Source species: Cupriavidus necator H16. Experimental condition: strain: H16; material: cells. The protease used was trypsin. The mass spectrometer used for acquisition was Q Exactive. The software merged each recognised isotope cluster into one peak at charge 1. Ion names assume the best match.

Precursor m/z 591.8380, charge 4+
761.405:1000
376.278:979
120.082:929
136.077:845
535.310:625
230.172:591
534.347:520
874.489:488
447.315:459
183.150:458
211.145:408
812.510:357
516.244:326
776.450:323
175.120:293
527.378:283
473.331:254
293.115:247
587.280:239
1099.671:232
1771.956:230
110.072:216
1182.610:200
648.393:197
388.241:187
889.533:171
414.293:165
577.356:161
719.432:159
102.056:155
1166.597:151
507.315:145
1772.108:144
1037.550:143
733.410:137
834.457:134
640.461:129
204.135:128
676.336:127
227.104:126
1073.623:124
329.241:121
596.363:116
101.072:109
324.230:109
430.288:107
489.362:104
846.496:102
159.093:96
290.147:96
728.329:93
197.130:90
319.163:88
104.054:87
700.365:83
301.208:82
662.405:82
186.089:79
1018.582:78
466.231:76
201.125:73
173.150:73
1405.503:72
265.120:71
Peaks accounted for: y1 +K(+229.16) at 376.28 | y2 +A at 447.32 | y3 +S at 534.35 | y4 +Q at 662.41 | y5 +G at 719.43 | y6 +G at 776.45 | y7 +L at 889.53 | y9 +PL at 1099.67 | b1 +(+229.16)-A at 301.21 | b2 +S at 388.24 | b3 +F at 535.31 | b5 +PE at 761.41 | b6 +I at 874.49 | b7 +Y at 1037.55 | b8 +E at 1166.60 | y2-17 at 430.29 | a3 at 507.32 | a5 at 733.41 | a6 at 846.50 | int. PL-28 at 183.15 | int. GQ at 186.09 | int. VP at 197.13 | int. PL at 211.15 | int. PE at 227.10 | int. YE-28 at 265.12 | int. YE at 293.12 | int. PLL at 324.23 | imm. Q at 101.07 | imm. E at 102.06 | imm. F at 120.08 | imm. Y at 136.08 | whole tag at 230.17
Ranked matches:
- (+229.16)-ASFPEIYEVPLLGGQSAK(+229.16) - very strong
Formula: C104[13C]8H176N22[15N]2O31
Monoisotopic mass: 2363.3142 Da
Error: +3.7 ppm
Bonds covered: 15 of 17
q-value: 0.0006
Stretches of unproven order: P4-E5, P10-L11